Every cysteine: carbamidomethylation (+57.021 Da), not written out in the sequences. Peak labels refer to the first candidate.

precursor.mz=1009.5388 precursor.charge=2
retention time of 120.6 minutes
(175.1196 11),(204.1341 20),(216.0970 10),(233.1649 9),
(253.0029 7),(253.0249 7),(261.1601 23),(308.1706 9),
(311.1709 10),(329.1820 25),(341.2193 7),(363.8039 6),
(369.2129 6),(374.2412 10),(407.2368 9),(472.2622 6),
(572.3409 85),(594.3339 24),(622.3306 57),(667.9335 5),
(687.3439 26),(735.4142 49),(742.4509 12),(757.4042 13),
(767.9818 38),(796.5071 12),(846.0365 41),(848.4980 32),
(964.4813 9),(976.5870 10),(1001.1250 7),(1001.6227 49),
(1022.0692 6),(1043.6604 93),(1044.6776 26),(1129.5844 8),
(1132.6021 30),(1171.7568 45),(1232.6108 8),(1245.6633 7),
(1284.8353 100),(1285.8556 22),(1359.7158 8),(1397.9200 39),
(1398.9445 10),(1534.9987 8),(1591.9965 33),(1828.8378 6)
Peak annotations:
y2	204.1341
a2	233.1649
b2	261.1601
b3	374.2412
y6	572.3409
y8	742.4509
b10-H2O	1129.5844
y11	1132.6021
y12	1245.6633
y13	1359.7158
Match: LFLNGNNINFEGLPTGIGK
Posterior probability: 90%
Modified residues: none; Molecular formula: C92H144N24O27; Calculated monoisotopic mass: 2017.0633 Da; Precursor mass error: -0.1 ppm; Backbone bonds with an ion: 8 of 18; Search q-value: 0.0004; Neutral mass: 2017.063 Da

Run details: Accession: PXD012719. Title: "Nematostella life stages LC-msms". Sample source (organism): Nematostella vectensis. The protease used was trypsin. These are HCD spectra acquired on Q Exactive.